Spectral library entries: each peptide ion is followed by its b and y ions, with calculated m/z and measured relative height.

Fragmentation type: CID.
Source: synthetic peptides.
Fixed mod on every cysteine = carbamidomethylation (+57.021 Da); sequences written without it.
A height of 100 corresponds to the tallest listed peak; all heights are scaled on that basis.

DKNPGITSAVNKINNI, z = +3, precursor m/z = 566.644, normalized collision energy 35
228.116 1 b4^2
244.129 3 b2
246.145 10 y2
301.187 1 y5^2
313.169 1 b6^2
358.172 3 b3
358.208 3 y6^2
360.188 17 y3
363.693 5 b7^2
407.743 19 y7^2
442.727 35 b9^2
443.261 35 y8^2
455.225 1 b4
473.272 9 y4
486.777 7 y9^2
492.261 46 b10^2
512.246 3 b5
537.301 13 y10^2
549.283 22 b11^2
593.843 1 y11^2
601.367 9 y5
613.330 36 b12^2
622.354 1 y12^2
625.330 16 b6
669.872 100 b13^2
670.880 16 y13^2
715.410 42 y6
726.894 60 b14^2
791.949 1 y15^2
813.410 4 b8
814.478 36 y7
884.447 9 b9
885.515 10 y8
972.547 2 y9
983.516 2 b10
1073.595 1 y10
1097.559 1 b11
1225.654 1 b12

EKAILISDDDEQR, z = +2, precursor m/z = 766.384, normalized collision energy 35
258.145 7 b2
303.178 8 y2
329.182 6 b3
378.237 1 b7^2
389.154 1 y6^2
432.220 10 y3
432.670 10 y7^2
442.266 9 b4
489.212 1 y8^2
493.264 1 b9^2
545.754 1 y9^2
547.247 11 y4
550.777 1 b10^2
555.350 9 b5
602.296 1 y10^2
615.298 1 b11^2
637.815 1 y11^2
662.274 16 y5
668.434 16 b6
679.328 1 b12^2
701.862 10 y12^2
755.466 4 b7
777.301 14 y6
864.333 100 y7
870.493 6 b8
977.417 69 y8
985.520 5 b9
1090.501 61 y9
1100.547 6 b10
1203.585 16 y10
1229.590 4 b11
1274.622 19 y11
1357.648 1 b12
1402.717 1 y12

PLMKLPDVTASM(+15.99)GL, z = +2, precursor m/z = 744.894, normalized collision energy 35
211.144 3 b2
336.159 12 y3
342.185 11 b3
398.225 2 b7^2
423.191 28 y4
470.280 33 b4
494.228 16 y5
498.283 5 b9^2
533.802 7 b10^2
574.305 5 y11^2
577.318 20 b11^2
583.364 75 b5
595.276 60 y6
639.825 22 y12^2
650.836 32 b12^2
679.346 60 b13^2
680.416 17 b6
694.344 32 y7
696.367 13 y13^2
795.443 17 b7
809.371 6 y8
894.512 98 b8
906.424 100 y9
995.559 41 b9
1019.508 27 y10
1066.597 54 b10
1147.603 18 y11
1153.629 25 b11
1278.643 23 y12
1300.664 2 b12
1357.685 1 b13
1391.727 1 y13

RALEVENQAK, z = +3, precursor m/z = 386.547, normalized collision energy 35
114.576 1 b2^2
147.113 1 y1
171.118 1 b3^2
218.150 1 y2
228.146 1 b2
235.640 1 b4^2
285.174 2 b5^2
295.151 2 y5^2
344.685 4 y6^2
346.208 1 y3
349.695 3 b6^2
406.717 1 b7^2
409.206 1 y7^2
460.251 4 y4
465.748 9 y8^2
470.272 7 b4
501.267 100 y9^2
506.265 2 b9^2
569.341 3 b5
589.294 5 y5
688.362 1 y6
698.383 1 b6

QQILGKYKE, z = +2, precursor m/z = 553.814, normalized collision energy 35
257.124 12 b2
276.155 10 y2
284.160 4 y4^2
369.213 3 y6^2
370.208 13 b3
416.240 5 b7^2
425.755 17 y7^2
439.219 26 y3
480.287 100 b8^2
483.293 24 b4
489.785 52 y8^2
540.314 13 b5
567.314 3 y4
624.335 56 y5
668.409 4 b6
737.419 29 y6
831.472 12 b7
850.503 29 y7
959.567 28 b8
978.562 9 y8

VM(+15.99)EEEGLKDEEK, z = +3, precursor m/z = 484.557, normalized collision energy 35
147.113 1 y1
203.103 1 y3^2
247.111 5 b2
276.155 14 y2
324.664 2 y5^2
376.154 3 b3
381.206 1 y6^2
405.198 4 y3
409.716 19 y7^2
474.238 13 y8^2
505.196 4 b4
520.225 4 y4
524.237 8 b9^2
538.759 8 y9^2
588.758 18 b10^2
603.280 100 y10^2
634.239 3 b5
648.320 3 y5
653.279 4 b11^2
676.798 71 y11^2
691.260 2 b6
761.404 1 y6
804.344 3 b7
818.425 2 y7
932.439 1 b8
947.468 1 y8
1047.466 1 b9
1076.511 1 y9
1176.509 1 b10

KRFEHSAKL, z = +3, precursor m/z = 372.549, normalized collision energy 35
132.102 9 y1
143.105 1 b2^2
166.121 1 y3^2
209.637 1 y4^2
216.640 1 b3^2
260.197 3 y2
278.166 9 y5^2
281.161 2 b4^2
285.203 1 b2
331.234 3 y3
342.687 1 y6^2
349.690 34 b5^2
393.206 4 b6^2
416.222 1 y7^2
418.266 21 y4
428.725 19 b7^2
432.272 1 b3
492.772 100 b8^2
494.272 23 y8^2
555.325 3 y5
561.314 4 b4
684.367 1 y6
698.373 1 b5
785.405 1 b6
831.436 1 y7
856.442 3 b7